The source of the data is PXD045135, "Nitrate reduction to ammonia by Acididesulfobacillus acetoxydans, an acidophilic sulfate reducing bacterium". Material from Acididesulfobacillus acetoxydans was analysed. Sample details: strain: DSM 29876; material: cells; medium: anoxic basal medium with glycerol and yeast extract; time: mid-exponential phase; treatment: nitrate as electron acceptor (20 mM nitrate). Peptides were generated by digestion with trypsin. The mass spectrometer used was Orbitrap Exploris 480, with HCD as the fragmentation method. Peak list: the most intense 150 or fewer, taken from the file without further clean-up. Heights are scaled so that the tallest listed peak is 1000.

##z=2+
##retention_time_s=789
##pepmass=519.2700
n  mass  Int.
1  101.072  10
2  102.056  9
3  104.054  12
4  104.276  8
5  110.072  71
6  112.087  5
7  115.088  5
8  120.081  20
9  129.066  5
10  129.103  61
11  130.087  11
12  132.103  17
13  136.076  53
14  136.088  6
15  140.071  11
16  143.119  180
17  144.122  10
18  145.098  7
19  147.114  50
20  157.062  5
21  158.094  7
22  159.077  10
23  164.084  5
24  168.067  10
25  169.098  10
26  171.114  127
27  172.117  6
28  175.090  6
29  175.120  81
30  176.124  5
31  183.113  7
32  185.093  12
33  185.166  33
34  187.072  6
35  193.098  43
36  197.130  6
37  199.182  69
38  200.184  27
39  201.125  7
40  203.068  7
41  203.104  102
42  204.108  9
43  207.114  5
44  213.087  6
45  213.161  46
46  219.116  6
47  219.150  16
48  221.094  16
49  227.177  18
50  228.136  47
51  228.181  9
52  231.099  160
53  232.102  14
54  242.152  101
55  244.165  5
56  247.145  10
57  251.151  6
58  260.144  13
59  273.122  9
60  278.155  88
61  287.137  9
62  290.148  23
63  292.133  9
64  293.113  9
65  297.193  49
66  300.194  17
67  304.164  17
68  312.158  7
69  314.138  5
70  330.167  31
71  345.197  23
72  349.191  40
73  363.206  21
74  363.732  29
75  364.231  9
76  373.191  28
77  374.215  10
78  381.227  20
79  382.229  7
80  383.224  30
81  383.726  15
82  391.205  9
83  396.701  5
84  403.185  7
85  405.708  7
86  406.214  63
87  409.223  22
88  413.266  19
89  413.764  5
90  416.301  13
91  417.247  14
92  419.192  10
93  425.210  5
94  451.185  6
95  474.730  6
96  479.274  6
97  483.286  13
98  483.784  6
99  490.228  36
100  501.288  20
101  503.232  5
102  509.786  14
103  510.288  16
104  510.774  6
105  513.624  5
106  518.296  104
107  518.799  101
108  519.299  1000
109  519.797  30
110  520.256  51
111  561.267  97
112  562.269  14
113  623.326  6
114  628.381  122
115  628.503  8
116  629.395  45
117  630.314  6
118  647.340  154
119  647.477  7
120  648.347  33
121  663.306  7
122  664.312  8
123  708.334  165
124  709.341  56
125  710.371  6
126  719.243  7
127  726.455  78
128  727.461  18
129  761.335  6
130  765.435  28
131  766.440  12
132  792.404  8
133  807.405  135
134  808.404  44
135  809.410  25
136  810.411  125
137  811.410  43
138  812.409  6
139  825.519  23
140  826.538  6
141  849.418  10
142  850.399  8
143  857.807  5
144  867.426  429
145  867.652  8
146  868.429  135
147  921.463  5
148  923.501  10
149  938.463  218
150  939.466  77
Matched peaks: 175.120: y(1) +R, 304.164: y(2) +E, 417.247: y(3) +I, 647.340: y(5) +ET, 810.411: y(6) +Y, 405.708: y(6)²⁺, 867.426: y(7) +G, 938.463: y(8) +A, 171.114: b(2) +VA, 228.136: b(3) +G, 158.094: y(1)-NH3, 287.137: y(2)-NH3, 630.314: y(5)-NH3, 396.701: y(6)-H2O²⁺, 849.418: y(7)-H2O, 850.399: y(7)-NH3, 425.210: y(7)-H2O²⁺, 373.191: b(4)-H2O, 143.119: a(2), 292.133: internal AGY, 451.185: internal GYET, 102.056: imm. E, 112.087: imm. R-NH3, 136.076: imm. Y, 144.122: a(2) M+1, 172.117: b(2) M+1, 176.124: y(1) M+1, 648.347: y(5) M+1, 811.410: y(6) M+1, 812.409: y(6) M+2, 868.429: y(7) M+1, 939.466: y(8) M+1
Peptide call: VAGYETIER
How sure: firm, 99%
Lower-ranked matches: none in contention
Modifications: none | Formula: C45H72N12O16 | Theoretical neutral mass: 1036.5189 Da | Share of listed intensity explained: 32% | Bond coverage: 7 of 8 | From protein: CRISPR-associated protein, Cmr3 (DEACI_0432, A0A8S0Y4A1) | Organism: Acididesulfobacillus acetoxydans | Observed mass: 1036.525 Da
Likely also present: TEVFAAEDR (2+, m/z 519.25): 231.099: b(2), 290.148: y(2), 330.167: b(3), 419.192: y(3), 490.228: y(4), 561.267: y(5), 708.334: y(6), 807.405: y(7)